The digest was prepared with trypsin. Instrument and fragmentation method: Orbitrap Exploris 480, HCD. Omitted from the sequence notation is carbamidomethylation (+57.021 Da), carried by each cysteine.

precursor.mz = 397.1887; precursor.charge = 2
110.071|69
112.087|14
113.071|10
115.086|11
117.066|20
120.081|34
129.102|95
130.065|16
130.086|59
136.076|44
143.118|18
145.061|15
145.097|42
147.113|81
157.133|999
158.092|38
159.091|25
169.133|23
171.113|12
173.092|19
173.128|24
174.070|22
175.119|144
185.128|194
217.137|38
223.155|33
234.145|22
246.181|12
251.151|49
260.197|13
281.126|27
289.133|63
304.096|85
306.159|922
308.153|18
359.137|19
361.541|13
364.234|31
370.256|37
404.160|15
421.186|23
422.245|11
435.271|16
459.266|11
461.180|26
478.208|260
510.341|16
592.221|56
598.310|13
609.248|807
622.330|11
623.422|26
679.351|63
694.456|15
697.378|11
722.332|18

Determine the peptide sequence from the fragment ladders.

Converting the precursor at m/z 397.1887 (2+) to neutral mass gives 792.363 Da.

y ions: C-terminus first, starting mass water plus a proton (19.018):
y1 175.119: +156.101 = R
y2 306.159: +131.040 = M
y3 421.186: +115.027 = D
y4 478.208: +57.022 = G
y5 609.248: +131.040 = M
y6 722.332: +113.084 = L/I
The last y ion falls 71.04 short of MH+, which corresponds to A

Peptide matched to the spectrum: AIMGDMR, computed mass 792.362 Da. Caveat: nothing in these steps tells L from I.

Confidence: 0.99
Interpreted peaks: 112.087 immonium R-17 | 157.133 a2 | 158.092 y1-17 | 175.119 y1 | 185.128 b2 | 289.133 y2-17 | 304.096 internal MGD | 306.159 y2 | 404.160 y3-17 | 421.186 y3 | 461.180 y4-17 | 478.208 y4 | 592.221 y5-17 | 609.248 y5 | 722.332 y6